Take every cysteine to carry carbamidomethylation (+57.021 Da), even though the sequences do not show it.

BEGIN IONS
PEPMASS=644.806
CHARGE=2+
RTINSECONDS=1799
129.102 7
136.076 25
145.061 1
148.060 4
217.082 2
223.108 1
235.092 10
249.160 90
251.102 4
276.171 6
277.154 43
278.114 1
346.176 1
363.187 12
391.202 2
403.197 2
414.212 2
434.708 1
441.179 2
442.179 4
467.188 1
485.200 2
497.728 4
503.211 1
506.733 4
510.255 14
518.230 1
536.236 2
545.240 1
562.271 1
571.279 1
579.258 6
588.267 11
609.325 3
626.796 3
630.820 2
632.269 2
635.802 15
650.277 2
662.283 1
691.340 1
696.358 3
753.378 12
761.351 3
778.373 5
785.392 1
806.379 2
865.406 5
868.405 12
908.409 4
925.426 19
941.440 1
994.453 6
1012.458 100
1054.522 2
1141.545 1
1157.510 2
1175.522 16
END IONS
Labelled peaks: 148.060 y(1) | 235.092 y(2) | 363.187 y(3) | 510.255 y(4) | 609.325 y(5) | 696.358 y(6) | 753.378 y(7) | 868.405 y(8) | 434.708 y(8)++ | 925.426 y(9) | 1012.458 y(10) | 506.733 y(10)++ | 1175.522 y(11) | 588.267 y(11)++ | 277.154 b(2) | 536.236 b(5) | 1054.522 b(10) | 1141.545 b(11) | 571.279 b(11)++ | 217.082 y(2)-H2O | 994.453 y(10)-H2O | 497.728 y(10)-H2O++ | 1157.510 y(11)-H2O | 579.258 y(11)-H2O++ | 346.176 b(3)-H2O | 403.197 b(4)-H2O | 518.230 b(5)-H2O | 662.283 b(7)-H2O | 761.351 b(8)-H2O | 908.409 b(9)-H2O | 562.271 b(11)-H2O++ | 249.160 a(2) | 635.802 precursor-H2O++ | 145.061 internal SG | 223.108 internal YS-CO | 251.102 internal YS | 276.171 internal FK | 136.076 imm(Y)
ID: IYSGDGSVFKSE
Probability correct: 99%
Explained intensity: 90%; Cleavages seen: 11 of 11; Neutral mass: 1287.597 Da; Order not fixed by the main ion series: none

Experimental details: Sample details: run type: standard. The peptide ions were fragmented by HCD. Sample: chemically synthesised peptides.